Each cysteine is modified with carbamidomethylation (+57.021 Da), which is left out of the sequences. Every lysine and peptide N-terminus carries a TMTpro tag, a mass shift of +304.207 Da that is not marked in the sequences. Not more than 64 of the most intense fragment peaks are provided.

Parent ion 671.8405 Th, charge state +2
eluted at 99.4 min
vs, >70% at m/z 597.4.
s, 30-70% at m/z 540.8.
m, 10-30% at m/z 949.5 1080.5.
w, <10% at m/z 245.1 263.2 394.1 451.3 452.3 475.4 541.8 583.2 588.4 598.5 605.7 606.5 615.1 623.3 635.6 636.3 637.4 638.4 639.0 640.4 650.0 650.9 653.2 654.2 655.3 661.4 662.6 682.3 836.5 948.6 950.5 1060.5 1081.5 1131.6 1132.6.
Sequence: FDDPGLMLM, probability 99%
Molecular formula: C54[13C]7H96N10[15N]2O17S2
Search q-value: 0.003
From protein: X-ray repair cross-complementing protein 6 (XRCC6, P12956)
Position in protein: 340-348
Observed mass: 1341.666 Da
Order not shown by the fragments: F1-D3, P4-L6, L8-M9
Peak labels: {"263.2": "y2", "394.1": "y3", "661.4": "y6", "682.3": "b3", "949.5": "b6", "950.5": "b6 isotope", "1080.5": "b7", "1081.5": "b7 isotope"}

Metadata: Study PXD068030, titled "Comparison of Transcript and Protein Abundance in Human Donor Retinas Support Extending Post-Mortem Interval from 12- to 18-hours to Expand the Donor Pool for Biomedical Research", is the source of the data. Species: Homo sapiens. Recorded for this sample: material: retina (macular punch inferior to fovea); mixed in multiplex: post-mortem interval 12 h and 18 h, 7 donors; fraction: high pH fraction 23% acetonitrile. Protease used: trypsin. The instrument in this experiment was Orbitrap Eclipse; ions were fragmented by CID. Fragment masses are of low resolution, good to about 0.5 m/z.